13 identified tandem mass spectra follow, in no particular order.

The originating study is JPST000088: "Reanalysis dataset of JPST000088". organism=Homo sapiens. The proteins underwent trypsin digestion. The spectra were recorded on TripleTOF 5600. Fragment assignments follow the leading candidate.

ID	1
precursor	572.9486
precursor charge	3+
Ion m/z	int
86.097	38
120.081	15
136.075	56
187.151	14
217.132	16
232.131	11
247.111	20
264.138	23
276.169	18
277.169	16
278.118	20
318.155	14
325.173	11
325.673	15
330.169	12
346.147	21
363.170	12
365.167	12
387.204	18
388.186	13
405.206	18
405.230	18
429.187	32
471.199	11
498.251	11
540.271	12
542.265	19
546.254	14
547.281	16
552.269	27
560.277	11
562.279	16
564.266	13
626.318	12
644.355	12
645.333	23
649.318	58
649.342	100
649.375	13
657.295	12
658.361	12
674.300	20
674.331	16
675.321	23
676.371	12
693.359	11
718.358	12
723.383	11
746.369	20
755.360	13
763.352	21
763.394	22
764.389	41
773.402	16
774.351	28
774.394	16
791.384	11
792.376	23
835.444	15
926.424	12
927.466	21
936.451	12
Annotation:
m/z 86.10: imm(L/I)
m/z 120.08: imm(F)
m/z 136.08: imm(Y)
m/z 264.14: a2
m/z 276.17: y2
m/z 325.17: y5^2
m/z 330.17: TLD internal
m/z 363.17: b3
m/z 387.20: y3-18
m/z 388.19: y3-17
m/z 405.21: y3
m/z 552.27: y4
m/z 560.28: b5-17
m/z 649.34: y5
m/z 763.39: a7
m/z 791.38: b7
m/z 926.42: y7
m/z 936.45: b8-18
Ranked matches:
1) QYATLDVYNPFETR (90%)
Explained intensity: 35% | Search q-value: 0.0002 | Residues the ladder does not order: Q1-A3, T4-V7, Y8-N9, T13-R14

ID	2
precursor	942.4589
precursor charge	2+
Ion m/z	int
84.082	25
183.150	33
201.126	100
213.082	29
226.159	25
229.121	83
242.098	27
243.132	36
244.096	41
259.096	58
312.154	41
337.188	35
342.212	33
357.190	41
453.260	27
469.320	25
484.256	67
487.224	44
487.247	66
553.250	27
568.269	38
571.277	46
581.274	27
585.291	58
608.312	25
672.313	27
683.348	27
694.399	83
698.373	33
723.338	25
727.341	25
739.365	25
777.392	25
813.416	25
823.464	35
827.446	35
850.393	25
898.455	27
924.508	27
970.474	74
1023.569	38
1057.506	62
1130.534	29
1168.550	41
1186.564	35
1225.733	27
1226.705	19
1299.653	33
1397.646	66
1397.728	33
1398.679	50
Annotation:
m/z 84.08: imm(K-17)
m/z 201.13: a2
m/z 229.12: b2
m/z 259.10: y2-18
m/z 487.25: y4
m/z 568.27: b5-17
m/z 585.29: b5
m/z 698.37: b6
m/z 739.37: b13-17^2
m/z 970.47: y8
m/z 1057.51: y9
m/z 1168.55: y10-18
m/z 1186.56: y10
m/z 1299.65: y11
Ranked matches:
1) DLLNELESPKEEPIEE (90%)
Explained intensity: 36% | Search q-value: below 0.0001 | Residues the ladder does not order: D1-L2, L3-E5, P9-E12, P13-E16

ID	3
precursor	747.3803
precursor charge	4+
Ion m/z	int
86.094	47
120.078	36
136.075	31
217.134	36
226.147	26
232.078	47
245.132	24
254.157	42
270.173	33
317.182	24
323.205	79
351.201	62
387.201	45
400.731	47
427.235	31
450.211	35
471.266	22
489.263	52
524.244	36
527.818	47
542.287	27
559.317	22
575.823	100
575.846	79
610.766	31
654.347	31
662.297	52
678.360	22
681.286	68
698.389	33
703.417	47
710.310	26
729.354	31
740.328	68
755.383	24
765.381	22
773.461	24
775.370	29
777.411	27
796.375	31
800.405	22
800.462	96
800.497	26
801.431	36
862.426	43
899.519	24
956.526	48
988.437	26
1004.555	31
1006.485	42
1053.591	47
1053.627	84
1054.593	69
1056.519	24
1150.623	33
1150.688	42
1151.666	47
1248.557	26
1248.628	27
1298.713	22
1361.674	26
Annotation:
m/z 86.09: imm(L/I)
m/z 120.08: imm(F)
m/z 232.08: b2
m/z 351.20: PPGV internal
m/z 400.73: y7^2
m/z 450.21: PSHQ internal
m/z 489.26: y4
m/z 575.82: y11^2
m/z 654.35: PTLDNI internal
m/z 681.29: b6
m/z 740.33: b14^2
m/z 800.46: y7
m/z 899.52: y8
m/z 956.53: y9
m/z 988.44: b9-18
m/z 1053.59: y10
Ranked matches:
1) AC[+57.0215]PSHQPDISSGLELPFPPGVPTLDNIK (90%)
Explained intensity: 34% | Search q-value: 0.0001 | Residues the ladder does not order: A1-C2, P3-Q6, P7-E14, L15-F17, P22-L24, D25-K28

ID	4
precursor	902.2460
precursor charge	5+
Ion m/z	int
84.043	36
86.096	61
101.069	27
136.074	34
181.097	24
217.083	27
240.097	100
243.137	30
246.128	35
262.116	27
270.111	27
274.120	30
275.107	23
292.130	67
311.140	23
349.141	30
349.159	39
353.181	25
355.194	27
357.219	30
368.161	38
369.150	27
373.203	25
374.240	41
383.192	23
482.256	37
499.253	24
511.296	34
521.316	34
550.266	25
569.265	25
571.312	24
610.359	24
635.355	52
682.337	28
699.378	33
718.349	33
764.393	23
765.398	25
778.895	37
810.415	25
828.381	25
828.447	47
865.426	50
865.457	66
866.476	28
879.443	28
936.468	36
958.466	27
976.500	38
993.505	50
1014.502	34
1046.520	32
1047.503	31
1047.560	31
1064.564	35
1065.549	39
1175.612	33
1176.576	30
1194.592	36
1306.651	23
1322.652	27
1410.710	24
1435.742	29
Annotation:
m/z 86.10: imm(L/I)
m/z 136.07: imm(Y)
m/z 270.11: PDG internal
m/z 274.12: b2-18
m/z 275.11: b2-17
m/z 292.13: b2
m/z 357.22: y3-17
m/z 374.24: y3
m/z 383.19: PDGL internal
m/z 499.25: LEQQ internal
m/z 521.32: y4
m/z 635.36: y5
m/z 718.35: b6
m/z 764.39: y6
m/z 778.90: b14^2
m/z 865.43: y7
m/z 936.47: b17^2
m/z 958.47: y16-18^2
m/z 993.51: y8
m/z 1014.50: b19-18^2
m/z 1046.52: y9-18
m/z 1047.50: y9-17
m/z 1176.58: y10-17
m/z 1306.65: y35^3
Ranked matches:
1) YQGLQQQEAKPDGLVTDSSAELQSLEQQLEEAQTENFNIK (90%)
Explained intensity: 40% | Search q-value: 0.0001 | Residues the ladder does not order: Y1-Q2, G3-Q5, Q7-L14, V15-D17, S18-A32, N38-K40

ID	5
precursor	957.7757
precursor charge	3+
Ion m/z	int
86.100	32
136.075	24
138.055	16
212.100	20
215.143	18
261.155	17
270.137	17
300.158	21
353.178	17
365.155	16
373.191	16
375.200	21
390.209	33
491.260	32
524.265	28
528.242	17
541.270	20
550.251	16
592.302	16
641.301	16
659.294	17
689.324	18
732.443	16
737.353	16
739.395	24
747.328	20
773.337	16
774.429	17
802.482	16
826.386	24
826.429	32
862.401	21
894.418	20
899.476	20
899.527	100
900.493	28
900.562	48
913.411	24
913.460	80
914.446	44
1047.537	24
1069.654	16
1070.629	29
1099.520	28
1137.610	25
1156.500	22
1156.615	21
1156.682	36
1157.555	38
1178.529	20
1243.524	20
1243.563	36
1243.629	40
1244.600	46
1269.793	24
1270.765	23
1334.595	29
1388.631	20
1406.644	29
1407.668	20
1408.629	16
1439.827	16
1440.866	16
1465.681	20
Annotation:
m/z 136.08: imm(Y)
m/z 373.19: y4-17
m/z 390.21: y4
m/z 491.26: y5
m/z 541.27: y10-18^2
m/z 592.30: y6
m/z 862.40: b7
m/z 913.46: y9
m/z 1099.52: y10
m/z 1178.53: b10
m/z 1243.56: y12
m/z 1334.60: b12-18
m/z 1388.63: y13-18
m/z 1406.64: y13
m/z 1465.68: b13
Ranked matches:
1) KEDDFLNNAMSSLYSGWSSFTTGASR (90%)
Explained intensity: 26% | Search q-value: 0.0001 | Residues the ladder does not order: K1-N7, N8-M10, S11-L13, S15-G16, S18-F20, G23-R26

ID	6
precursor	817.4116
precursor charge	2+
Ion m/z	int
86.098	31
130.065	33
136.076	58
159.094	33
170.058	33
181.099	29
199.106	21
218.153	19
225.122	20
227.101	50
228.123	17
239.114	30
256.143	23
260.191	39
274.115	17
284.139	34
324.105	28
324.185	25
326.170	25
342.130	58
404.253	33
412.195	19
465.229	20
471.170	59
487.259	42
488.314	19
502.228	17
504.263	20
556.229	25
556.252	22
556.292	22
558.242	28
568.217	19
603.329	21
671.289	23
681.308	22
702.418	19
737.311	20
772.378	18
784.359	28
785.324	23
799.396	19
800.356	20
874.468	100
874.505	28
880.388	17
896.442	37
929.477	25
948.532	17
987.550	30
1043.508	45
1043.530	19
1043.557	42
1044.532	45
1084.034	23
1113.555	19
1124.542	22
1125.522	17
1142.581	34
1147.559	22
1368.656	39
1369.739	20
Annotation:
m/z 86.10: imm(L/I)
m/z 136.08: imm(Y)
m/z 218.15: y2
m/z 225.12: b2
m/z 404.25: y4
m/z 487.26: b4
m/z 799.40: b7-18
m/z 874.47: y9
m/z 987.55: y10
Ranked matches:
1) [-17.0265]-QIVYC[+57.0215]IGGENLSVAK (90%)
Explained intensity: 20% | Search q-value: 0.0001 | Residues the ladder does not order: Q1-I2, V3-Y4, G7-L11, S12-V13, A14-K15

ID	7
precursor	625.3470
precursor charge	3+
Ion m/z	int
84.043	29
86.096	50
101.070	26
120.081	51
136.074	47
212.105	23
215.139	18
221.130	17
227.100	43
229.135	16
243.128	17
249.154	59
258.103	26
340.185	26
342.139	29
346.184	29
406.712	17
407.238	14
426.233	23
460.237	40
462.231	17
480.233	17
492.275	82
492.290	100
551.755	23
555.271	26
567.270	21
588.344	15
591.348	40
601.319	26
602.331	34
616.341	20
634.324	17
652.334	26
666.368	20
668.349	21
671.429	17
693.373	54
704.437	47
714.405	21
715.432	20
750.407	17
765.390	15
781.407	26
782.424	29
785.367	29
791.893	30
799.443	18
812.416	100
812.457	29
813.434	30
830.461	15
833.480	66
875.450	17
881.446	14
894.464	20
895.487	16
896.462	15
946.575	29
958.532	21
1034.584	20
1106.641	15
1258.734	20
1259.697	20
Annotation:
m/z 84.04: imm(E-18)
m/z 86.10: imm(L/I)
m/z 120.08: imm(F)
m/z 136.07: imm(Y)
m/z 340.19: PEL internal
m/z 426.23: LPSQ internal
m/z 492.28: y4
m/z 588.34: a5
m/z 591.35: y5
m/z 616.34: b5
m/z 652.33: PELPSQ internal
m/z 704.44: y6
m/z 782.42: b7-18
m/z 799.44: y14^2
m/z 833.48: y7
m/z 946.58: y8
Ranked matches:
1) LYPELPSQLELVPFTK (90%)
Explained intensity: 32% | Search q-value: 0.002 | Residues the ladder does not order: L1-Y2, P3-L5, P6-Q8, P13-K16

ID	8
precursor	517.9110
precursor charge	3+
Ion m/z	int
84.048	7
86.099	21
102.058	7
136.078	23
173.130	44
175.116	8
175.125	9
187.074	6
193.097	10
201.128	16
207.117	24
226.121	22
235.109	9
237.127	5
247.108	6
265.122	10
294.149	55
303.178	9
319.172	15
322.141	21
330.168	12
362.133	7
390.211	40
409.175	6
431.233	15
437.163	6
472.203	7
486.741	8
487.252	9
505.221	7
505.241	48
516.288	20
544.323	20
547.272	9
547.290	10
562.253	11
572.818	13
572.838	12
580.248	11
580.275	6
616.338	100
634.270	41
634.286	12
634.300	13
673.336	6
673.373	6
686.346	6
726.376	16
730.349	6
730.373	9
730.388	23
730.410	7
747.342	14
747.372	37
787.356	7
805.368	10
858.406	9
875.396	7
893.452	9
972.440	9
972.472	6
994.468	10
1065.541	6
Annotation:
m/z 86.10: imm(L/I)
m/z 136.08: imm(Y)
m/z 173.13: a2
m/z 175.12: y1
m/z 319.17: y3
m/z 330.17: b3
m/z 390.21: y4
m/z 486.74: y9^2
m/z 505.24: y5
m/z 562.25: b5-18
m/z 634.29: y6
m/z 730.35: y7-17
m/z 747.37: y7
m/z 787.36: b7-18
m/z 805.37: b7
m/z 858.41: y8-17
m/z 972.47: y9
Ranked matches:
1) SIEYSPQLEDAGSR (99%)
Explained intensity: 33% | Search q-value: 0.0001 | Residues the ladder does not order: S1-E3, Y4-S5, P6-Q7, G12-S13

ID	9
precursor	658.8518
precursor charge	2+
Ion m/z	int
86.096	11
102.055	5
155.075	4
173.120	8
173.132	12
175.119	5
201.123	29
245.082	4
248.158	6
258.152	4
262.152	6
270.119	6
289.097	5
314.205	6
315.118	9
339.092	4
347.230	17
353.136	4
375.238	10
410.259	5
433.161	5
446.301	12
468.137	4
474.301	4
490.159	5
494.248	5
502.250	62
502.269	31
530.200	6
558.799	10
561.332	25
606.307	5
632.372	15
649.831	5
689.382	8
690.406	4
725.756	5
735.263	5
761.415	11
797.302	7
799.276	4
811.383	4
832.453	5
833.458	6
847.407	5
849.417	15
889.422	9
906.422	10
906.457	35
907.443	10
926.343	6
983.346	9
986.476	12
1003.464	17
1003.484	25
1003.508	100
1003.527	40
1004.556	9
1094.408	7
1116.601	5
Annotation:
m/z 86.10: imm(L/I)
m/z 173.13: a2
m/z 175.12: y1
m/z 201.12: b2
m/z 262.15: y2
m/z 289.10: C[+57.0215]Q internal
m/z 314.21: b3
m/z 375.24: y3
m/z 474.30: y4
m/z 502.25: y9^2
m/z 530.20: PGC[+57.0215]QS internal
m/z 558.80: y10^2
m/z 561.33: y5
m/z 689.38: y6
m/z 849.42: y7
m/z 889.42: y8-17
m/z 906.46: y8
m/z 986.48: y9-17
m/z 1003.51: y9
m/z 1116.60: y10
Ranked matches:
1) SLLPGC[+57.0215]QSVISR (99%)
Explained intensity: 52% | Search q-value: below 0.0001 | Residues the ladder does not order: S1-L2

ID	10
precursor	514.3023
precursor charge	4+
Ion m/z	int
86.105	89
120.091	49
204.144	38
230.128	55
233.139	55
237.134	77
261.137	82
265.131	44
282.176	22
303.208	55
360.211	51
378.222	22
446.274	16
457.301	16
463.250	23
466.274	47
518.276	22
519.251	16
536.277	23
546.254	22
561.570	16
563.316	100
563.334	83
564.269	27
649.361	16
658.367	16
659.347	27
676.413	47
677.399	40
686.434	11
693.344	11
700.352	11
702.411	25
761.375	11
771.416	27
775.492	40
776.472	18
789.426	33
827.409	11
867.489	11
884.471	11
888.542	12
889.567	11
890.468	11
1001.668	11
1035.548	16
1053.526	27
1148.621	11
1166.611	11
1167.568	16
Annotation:
m/z 303.21: y3
m/z 466.27: y4
m/z 536.28: a5
m/z 546.25: b5-18
m/z 563.32: y5
m/z 564.27: b5
m/z 659.35: b6-18
m/z 676.41: y6
m/z 888.54: y8
m/z 1053.53: b9
m/z 1148.62: b10-18
m/z 1166.61: b10
Ranked matches:
1) TYIGEIFTQILVLPYVGK (90%)
Explained intensity: 27% | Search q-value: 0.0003 | Residues the ladder does not order: T1-E5, I6-Q9, L11-V12, V16-K18

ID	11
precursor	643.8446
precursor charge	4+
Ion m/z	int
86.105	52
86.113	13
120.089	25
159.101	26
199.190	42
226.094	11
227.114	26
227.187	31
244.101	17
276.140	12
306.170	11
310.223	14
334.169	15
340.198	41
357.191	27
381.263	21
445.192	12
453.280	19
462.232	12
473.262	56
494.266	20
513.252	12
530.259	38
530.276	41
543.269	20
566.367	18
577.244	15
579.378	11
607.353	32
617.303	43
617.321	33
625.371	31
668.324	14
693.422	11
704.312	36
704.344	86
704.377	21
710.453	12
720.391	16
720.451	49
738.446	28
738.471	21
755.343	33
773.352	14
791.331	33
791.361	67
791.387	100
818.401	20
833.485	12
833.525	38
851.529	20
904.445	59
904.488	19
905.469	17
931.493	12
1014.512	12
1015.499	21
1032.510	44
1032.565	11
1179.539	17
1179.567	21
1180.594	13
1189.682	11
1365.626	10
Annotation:
m/z 530.28: y5
m/z 577.24: DQWF internal
m/z 607.35: b6-18
m/z 617.30: y6
m/z 704.34: y7
m/z 710.45: a7
m/z 738.45: b7
m/z 773.35: y8-18
m/z 791.36: y8
m/z 833.53: b8-18
m/z 851.53: b8
m/z 904.45: y9
m/z 1014.51: y10-18
m/z 1015.50: y10-17
m/z 1032.51: y10
m/z 1179.57: y11
m/z 1189.68: b11-18
Ranked matches:
1) LLTAPELILDQWFQLSSSGPNSR (90%)
Explained intensity: 33% | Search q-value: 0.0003 | Residues the ladder does not order: L1-L7, L9-W12, G19-R23

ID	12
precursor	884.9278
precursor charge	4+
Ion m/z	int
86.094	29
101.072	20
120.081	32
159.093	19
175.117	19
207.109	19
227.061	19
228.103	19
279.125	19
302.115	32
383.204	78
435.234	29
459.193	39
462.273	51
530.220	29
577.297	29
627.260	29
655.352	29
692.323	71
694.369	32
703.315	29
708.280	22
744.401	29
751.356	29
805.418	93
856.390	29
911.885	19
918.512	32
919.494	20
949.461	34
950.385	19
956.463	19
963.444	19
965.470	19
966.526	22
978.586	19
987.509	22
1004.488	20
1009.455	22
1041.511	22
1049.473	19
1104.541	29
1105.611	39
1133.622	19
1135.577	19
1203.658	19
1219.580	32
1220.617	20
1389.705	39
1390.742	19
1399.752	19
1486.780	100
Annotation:
m/z 86.09: imm(L/I)
m/z 101.07: imm(Q)
m/z 159.09: imm(W)
m/z 175.12: y1
m/z 462.27: y4
m/z 530.22: b4-18
m/z 577.30: y5
m/z 627.26: b10^2
m/z 692.32: y6
m/z 703.32: b12-18^2
m/z 708.28: b5
m/z 805.42: y7
m/z 918.51: y8
m/z 1219.58: y10
m/z 1389.71: y12
m/z 1486.78: y13
Ranked matches:
1) SHHWC[+57.0215]IQGC[+57.0215]SAVTGENLLPGIDWLLDDISSR (90%)
Explained intensity: 41% | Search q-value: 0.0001 | Residues the ladder does not order: S1-C5, I6-S10, A11-L18, G20-I21, D22-W23, I28-S30

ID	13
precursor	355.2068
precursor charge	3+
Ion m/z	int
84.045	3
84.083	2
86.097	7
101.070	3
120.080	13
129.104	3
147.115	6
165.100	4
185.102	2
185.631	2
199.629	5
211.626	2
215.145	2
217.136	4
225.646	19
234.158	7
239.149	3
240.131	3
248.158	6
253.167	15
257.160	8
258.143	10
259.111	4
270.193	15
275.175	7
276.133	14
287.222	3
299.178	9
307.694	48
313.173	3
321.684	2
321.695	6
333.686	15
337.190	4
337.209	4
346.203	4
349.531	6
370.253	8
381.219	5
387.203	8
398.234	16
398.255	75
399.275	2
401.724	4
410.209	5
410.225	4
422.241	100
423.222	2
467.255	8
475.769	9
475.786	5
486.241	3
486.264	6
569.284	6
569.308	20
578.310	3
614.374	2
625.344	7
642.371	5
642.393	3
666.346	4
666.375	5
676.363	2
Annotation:
m/z 84.05: imm(Q-17)
m/z 84.08: imm(K-17)
m/z 86.10: imm(L/I)
m/z 101.07: imm(Q)
m/z 120.08: imm(F)
m/z 129.10: y1-18
m/z 147.12: y1
m/z 199.63: b3^2
m/z 211.63: y3^2
m/z 239.15: b4-18^2
m/z 248.16: b4^2
m/z 253.17: b2-17
m/z 257.16: y2-18
m/z 258.14: y2-17
m/z 270.19: b2
m/z 275.18: y2
m/z 313.17: b5-17^2
m/z 321.70: b5^2
m/z 333.69: y5^2
m/z 349.53: parent-17^3
m/z 370.25: a3
m/z 381.22: b3-17
m/z 398.26: b3
m/z 422.24: y3
m/z 467.26: y7-17^2
m/z 475.77: y7^2
m/z 569.31: y4
m/z 625.34: b5-17
m/z 642.37: b5
m/z 666.38: y5
Ranked matches:
1) LRQPFFQK (99%)
Explained intensity: 64% | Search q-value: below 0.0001 | Residues the ladder does not order: none